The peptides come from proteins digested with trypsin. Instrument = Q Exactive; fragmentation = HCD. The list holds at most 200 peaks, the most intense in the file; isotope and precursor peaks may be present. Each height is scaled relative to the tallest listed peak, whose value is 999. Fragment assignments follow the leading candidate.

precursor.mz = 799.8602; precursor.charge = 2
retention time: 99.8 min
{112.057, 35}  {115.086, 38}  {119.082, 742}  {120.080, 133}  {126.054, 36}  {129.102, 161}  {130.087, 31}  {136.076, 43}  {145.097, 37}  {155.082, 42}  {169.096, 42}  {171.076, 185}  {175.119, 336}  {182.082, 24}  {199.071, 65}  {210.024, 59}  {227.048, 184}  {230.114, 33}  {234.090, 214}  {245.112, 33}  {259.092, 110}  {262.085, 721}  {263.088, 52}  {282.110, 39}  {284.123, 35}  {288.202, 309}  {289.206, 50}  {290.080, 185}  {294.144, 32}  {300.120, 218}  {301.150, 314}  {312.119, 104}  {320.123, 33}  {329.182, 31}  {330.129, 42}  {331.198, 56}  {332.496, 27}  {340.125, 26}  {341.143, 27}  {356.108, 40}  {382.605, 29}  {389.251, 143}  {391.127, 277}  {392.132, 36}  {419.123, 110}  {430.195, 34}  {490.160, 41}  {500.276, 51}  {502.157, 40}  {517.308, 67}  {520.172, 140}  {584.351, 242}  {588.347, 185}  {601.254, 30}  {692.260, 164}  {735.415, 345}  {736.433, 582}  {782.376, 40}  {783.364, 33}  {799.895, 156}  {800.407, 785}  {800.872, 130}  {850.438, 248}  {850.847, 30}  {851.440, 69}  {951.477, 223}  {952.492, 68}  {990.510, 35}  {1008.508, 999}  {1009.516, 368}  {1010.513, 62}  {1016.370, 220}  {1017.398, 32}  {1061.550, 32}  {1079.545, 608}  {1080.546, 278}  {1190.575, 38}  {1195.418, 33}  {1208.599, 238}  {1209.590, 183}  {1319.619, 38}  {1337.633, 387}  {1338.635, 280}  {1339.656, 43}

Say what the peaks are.
  175.119 y1 +R
  288.202 y2 +I
  389.251 y3 +T
  517.308 y4 +Q
  588.347 y5 +A
  735.415 y6 +F
  850.438 y7 +D
  951.477 y8 +T
  1008.508 y9 +G
  1079.545 y10 +A
  1208.599 y11 +E
  1337.633 y12 +E
  262.085 b2 +TC[+57.0215]
  391.127 b3 +E
  520.172 b4 +E
  500.276 y4-NH3
  990.510 y9-H2O
  1190.575 y11-H2O
  1319.619 y12-H2O
  502.157 b4-H2O
  234.090 a2
  230.114 QT internal
  259.092 EE internal
  290.080 C[+57.0215]E internal
  301.150 AQT internal
  312.119 EEA-H2O internal
  330.129 EEA internal
  419.123 C[+57.0215]EE internal
  490.160 C[+57.0215]EEA internal
  120.080 imm(F)
  263.088 b2 isotope
  289.206 y2 isotope
  392.132 b3 isotope
  851.440 y7 isotope
  1009.516 y9 isotope
  1010.513 y9 2nd isotope
  1080.546 y10 isotope
  1338.635 y12 isotope

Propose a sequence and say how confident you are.
TC[+57.0215]EEAGTDFAQTIR (0.99)